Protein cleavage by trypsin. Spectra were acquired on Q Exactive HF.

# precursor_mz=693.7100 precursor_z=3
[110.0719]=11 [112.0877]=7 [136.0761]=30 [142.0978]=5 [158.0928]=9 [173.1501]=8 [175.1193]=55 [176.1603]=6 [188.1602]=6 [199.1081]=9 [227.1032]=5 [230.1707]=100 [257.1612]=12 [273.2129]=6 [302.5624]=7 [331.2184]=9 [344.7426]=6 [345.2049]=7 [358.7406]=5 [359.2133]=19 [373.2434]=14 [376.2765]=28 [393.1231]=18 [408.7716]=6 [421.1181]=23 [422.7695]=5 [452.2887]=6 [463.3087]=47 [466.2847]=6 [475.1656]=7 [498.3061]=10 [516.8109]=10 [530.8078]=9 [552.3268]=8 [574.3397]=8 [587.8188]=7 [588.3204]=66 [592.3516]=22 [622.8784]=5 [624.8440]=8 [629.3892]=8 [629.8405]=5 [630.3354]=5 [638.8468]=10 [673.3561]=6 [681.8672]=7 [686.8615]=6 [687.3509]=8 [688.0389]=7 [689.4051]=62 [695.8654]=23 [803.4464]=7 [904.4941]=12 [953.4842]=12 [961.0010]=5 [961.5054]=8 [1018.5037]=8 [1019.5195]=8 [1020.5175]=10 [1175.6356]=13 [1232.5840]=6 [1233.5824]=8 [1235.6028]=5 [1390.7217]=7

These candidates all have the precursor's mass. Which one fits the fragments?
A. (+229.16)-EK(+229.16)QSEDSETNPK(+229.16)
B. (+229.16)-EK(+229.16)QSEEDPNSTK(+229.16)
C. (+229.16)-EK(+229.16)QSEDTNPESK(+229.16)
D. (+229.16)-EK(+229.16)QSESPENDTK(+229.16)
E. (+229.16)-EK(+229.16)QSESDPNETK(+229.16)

Choice C ((+229.16)-EK(+229.16)QSEDTNPESK(+229.16)).

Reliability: 90%
Interpreted peaks: cleaved tag at 230.1707 | b6++ at 588.3204 | y4 at 689.4051 | y2 at 463.3087 | y1 at 376.2765 | b8++ at 695.8654 | y3 at 592.3516 | b1 at 359.2133 | b6 at 1175.6356 | y6 at 904.4941 | y7 isotope at 1020.5175 | b7++ at 638.8468 | a1 at 331.2184 | int. PE-CO at 199.1081 | b5++ at 530.8078 | y7 at 1019.5195 | y3-H2O at 574.3397 | b8-NH3++ at 687.3509 | precursor-NH3+++ at 688.0389 | b8 at 1390.7217 | y5 at 803.4464 | y4++ at 345.2049 | b4++ at 466.2847 | b8-H2O++ at 686.8615 | y9 at 1235.6028 | b7-NH3++ at 630.3354 | b2++ at 358.7406 | b7-H2O++ at 629.8405 | b3++ at 422.7695 | int. PE at 227.1032